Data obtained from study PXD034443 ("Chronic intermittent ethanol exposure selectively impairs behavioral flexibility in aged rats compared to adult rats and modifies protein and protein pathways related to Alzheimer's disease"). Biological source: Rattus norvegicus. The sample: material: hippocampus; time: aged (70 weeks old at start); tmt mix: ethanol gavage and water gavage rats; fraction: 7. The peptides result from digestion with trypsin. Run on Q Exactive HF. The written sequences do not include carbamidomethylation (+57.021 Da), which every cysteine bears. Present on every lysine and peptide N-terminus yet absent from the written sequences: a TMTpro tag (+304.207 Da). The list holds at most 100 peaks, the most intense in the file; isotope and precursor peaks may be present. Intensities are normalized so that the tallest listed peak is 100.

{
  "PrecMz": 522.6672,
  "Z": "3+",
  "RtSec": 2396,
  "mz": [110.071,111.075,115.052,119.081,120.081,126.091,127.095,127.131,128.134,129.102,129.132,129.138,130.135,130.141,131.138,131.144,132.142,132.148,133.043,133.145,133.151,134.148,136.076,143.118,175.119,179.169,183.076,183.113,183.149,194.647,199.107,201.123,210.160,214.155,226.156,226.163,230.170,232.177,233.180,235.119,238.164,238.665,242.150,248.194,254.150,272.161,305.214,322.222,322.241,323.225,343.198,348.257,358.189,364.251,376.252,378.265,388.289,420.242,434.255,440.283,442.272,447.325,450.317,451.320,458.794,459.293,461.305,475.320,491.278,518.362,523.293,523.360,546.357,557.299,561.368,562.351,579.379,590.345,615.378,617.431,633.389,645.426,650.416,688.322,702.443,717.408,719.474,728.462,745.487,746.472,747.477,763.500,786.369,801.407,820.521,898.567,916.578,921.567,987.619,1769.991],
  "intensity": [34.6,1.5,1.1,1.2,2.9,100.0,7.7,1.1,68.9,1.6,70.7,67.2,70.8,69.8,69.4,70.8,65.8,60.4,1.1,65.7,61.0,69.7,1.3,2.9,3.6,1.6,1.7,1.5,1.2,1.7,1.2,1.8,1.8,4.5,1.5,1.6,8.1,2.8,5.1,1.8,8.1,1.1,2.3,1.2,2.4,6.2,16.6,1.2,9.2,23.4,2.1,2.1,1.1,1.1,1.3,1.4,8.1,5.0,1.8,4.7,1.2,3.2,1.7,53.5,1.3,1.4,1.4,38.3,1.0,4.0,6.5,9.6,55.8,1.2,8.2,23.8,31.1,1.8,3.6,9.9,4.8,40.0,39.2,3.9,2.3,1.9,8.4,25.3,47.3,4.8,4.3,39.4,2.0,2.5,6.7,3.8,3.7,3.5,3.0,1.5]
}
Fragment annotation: 451.320 -> y1 +K, 226.163 -> y1++, 579.379 -> y2 +Q, 650.416 -> y3 +A, 763.500 -> y4 +I, 916.578 -> b4, 458.794 -> b4++, 987.619 -> b5 +A, 561.368 -> y2-H2O, 562.351 -> y2-NH3, 633.389 -> y3-NH3, 745.487 -> y4-H2O, 746.472 -> y4-NH3, 898.567 -> b4-H2O, 305.214 -> cleaved tag, 127.131 -> reporter, 128.134 -> reporter, 129.132 -> reporter, 129.138 -> reporter, 130.135 -> reporter, 130.141 -> reporter, 131.138 -> reporter, 131.144 -> reporter, 132.142 -> reporter, 132.148 -> reporter, 133.145 -> reporter, 133.151 -> reporter, 134.148 -> reporter, 459.293 -> b4++ M+1, 747.477 -> y4-NH3 M+1
Peptide call: WRRIAQK
P(correct): 85%
Not ruled out: something else (15%)
Modified residues: only the fixed ones | Formula: C59[13C]14H122N18[15N]4O15 | Monoisotopic mass: 1564.9811 Da | Matched intensity: 68% | Cleavages seen: 4 of 6 | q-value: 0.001 | Organism: Rattus norvegicus | Stretches of unproven order: W1-R3